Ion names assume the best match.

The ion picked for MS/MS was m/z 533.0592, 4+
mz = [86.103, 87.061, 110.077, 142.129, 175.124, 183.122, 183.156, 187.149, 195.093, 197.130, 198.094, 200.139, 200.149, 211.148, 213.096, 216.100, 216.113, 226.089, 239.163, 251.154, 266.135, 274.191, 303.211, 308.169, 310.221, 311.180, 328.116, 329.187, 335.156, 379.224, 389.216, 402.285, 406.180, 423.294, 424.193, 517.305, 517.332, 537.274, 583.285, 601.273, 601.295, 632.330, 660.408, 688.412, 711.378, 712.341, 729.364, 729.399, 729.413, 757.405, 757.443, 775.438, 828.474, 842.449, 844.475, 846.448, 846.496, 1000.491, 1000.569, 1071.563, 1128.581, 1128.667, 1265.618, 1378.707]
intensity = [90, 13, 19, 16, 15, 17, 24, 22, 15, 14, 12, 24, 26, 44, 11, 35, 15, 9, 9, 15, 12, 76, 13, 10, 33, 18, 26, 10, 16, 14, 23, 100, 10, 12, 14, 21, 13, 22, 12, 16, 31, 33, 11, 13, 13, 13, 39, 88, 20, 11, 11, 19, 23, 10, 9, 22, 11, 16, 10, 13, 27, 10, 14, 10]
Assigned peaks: 303.211: y2, 402.285: y3, 517.305: y4, 632.330: y5, 729.399: y6, 842.449: y7, 1000.569: y9, 1071.563: y10, 1128.581: y11, 1265.618: y12, 1378.707: y13, 844.475: y16++, 329.187: b3, 308.169: y5-NH3++, 711.378: y6-H2O, 712.341: y6-NH3, 197.130: b2-H2O, 311.180: b3-H2O, 187.149: a2, 216.100: internal GAS, 328.116: internal PDD, 423.294: internal IPLV, 583.285: internal PDDVR
Interpretation: LTNIPLVLHGASAIPDDVRK, probability 99%
Molecular formula: C95H161N27O28 | Monoisotopic mass: 2128.2004 Da | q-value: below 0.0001 | Neutral mass: 2128.208 Da

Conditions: Experimental condition: organism: Helicobacter pylori. The proteins had been digested by trypsin.